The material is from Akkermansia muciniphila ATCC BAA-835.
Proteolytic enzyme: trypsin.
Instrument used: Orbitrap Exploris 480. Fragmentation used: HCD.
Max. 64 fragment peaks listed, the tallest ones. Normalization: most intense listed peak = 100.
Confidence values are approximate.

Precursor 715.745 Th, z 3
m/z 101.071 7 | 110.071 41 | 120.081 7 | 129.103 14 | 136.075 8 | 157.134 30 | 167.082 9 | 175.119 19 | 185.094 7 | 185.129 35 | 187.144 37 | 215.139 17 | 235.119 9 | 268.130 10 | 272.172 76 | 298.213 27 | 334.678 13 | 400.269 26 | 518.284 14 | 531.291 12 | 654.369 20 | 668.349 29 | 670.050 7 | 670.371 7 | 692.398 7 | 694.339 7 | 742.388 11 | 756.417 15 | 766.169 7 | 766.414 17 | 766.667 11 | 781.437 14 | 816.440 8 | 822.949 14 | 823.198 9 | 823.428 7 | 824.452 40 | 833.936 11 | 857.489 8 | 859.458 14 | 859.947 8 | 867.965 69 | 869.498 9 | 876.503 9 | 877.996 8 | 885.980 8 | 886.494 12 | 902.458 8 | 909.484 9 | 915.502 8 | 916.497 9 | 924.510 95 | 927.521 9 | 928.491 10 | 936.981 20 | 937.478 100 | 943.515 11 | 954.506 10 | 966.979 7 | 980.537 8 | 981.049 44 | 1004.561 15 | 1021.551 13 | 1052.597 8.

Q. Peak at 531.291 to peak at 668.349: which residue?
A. A difference of 137.058 is observed; it matches histidine (H), residue mass 137.059.

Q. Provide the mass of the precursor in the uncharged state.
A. First m/z − 1.00728, then × 3: 2144.213 Da.

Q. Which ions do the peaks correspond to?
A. y1 +R = 175.12 | y4 +ENI = 531.29 | y5 +H = 668.35 | y5²⁺ = 334.68 | y6 +I = 781.44 | y7 +Q = 909.48 | y8 +A = 980.54 | y14²⁺ = 824.45 | y15²⁺ +S = 867.97 | y16²⁺ +L = 924.51 | y17²⁺ +I = 981.05 | y17³⁺ = 654.37 | b2 +AL = 185.13 | b3 +I = 298.21 | y15-NH3²⁺ = 859.46 | y16-H2O²⁺ = 915.50 | a2 = 157.13 | internal SP-H2O = 167.08 | internal SP = 185.09 | Q immonium = 101.07 | H immonium = 110.07

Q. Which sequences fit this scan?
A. ALILSPTRELAAQIHENIR (99%)